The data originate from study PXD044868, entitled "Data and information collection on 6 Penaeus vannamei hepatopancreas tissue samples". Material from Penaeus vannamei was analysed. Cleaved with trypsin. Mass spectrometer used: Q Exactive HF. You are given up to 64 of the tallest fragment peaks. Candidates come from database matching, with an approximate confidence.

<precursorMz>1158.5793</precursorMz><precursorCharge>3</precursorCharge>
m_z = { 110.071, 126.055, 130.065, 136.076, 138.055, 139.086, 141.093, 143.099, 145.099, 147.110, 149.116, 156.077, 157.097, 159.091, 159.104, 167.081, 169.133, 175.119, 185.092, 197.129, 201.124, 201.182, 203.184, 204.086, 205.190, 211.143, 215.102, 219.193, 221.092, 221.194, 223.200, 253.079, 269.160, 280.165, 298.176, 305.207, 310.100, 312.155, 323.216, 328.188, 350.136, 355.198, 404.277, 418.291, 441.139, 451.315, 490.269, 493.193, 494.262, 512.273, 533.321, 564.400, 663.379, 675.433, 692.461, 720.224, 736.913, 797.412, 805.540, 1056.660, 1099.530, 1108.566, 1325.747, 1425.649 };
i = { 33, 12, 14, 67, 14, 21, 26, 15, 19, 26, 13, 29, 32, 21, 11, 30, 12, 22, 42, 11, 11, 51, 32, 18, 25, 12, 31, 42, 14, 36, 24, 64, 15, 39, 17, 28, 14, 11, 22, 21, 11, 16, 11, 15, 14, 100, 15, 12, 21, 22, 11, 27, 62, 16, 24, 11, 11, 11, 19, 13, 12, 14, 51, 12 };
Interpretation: VDIPSIGYEGVEYDVDYSFPGDNHLQIK[+304.2054] (high)
Precursor mass error: +5.2 ppm
Intensity explained: 41%
Cleavages seen: 10 of 27
Observed mass: 3472.716 Da
Labelled peaks: 110.07: imm H | 136.08: imm Y | 215.10: b2 | 280.17: internal IPS-H2O | 298.18: internal IPS | 328.19: b3 | 350.14: internal GYE | 355.20: internal PSIG | 451.32: y1 | 493.19: internal YDVD | 494.26: b5-H2O | 512.27: b5 | 564.40: y2 | 663.38: y9^2 | 675.43: y3-NH3 | 692.46: y3 | 736.91: y10^2 | 805.54: y4 | 1056.66: y6 | 1099.53: y16-NH3^2 | 1325.75: y9